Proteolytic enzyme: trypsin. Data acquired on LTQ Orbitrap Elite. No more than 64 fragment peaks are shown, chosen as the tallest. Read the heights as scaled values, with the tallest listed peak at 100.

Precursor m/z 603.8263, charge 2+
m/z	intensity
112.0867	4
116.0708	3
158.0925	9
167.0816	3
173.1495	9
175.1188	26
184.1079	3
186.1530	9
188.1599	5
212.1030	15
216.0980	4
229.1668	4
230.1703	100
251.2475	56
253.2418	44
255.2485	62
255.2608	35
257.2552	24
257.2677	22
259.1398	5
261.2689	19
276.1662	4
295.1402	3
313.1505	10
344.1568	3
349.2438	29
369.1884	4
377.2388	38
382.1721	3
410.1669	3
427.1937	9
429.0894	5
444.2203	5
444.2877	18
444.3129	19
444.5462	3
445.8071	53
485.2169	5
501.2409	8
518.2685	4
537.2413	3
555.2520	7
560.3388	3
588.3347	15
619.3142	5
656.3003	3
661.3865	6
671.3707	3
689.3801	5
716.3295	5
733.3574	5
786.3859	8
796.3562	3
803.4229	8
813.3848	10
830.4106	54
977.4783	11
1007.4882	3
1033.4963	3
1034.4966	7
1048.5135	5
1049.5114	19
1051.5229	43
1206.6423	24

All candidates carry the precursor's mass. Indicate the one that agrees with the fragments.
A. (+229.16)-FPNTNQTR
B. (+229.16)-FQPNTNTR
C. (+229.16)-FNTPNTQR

(A)
Number of matched b and y ions: 10 for A, 4 for B and 6 for C.

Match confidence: 0.99
Annotation: 175.1188 (y1+), 276.1662 (y2+), 518.2685 (y4+), 619.3142 (y5+), 733.3574 (y6+), 830.4106 (y7+), 377.2388 (b1+), 588.3347 (b3+), 689.3801 (b4+), 803.4229 (b5+), 158.0925 (y1-NH3+), 259.1398 (y2-NH3+), 501.2409 (y4-NH3+), 716.3295 (y6-NH3+), 813.3848 (y7-NH3+), 671.3707 (b4-H2O+), 349.2438 (a1+), 560.3388 (a3+), 661.3865 (a4+), 1206.6423 (precursor+), 295.1402 (PNT-H2O internal), 313.1505 (PNT internal), 344.1568 (TNQ internal), 427.1937 (PNTN internal), 555.2520 (PNTNQ internal), 656.3003 (PNTNQT internal), 112.0867 (immonium R-NH3), 230.1703 (intact tag)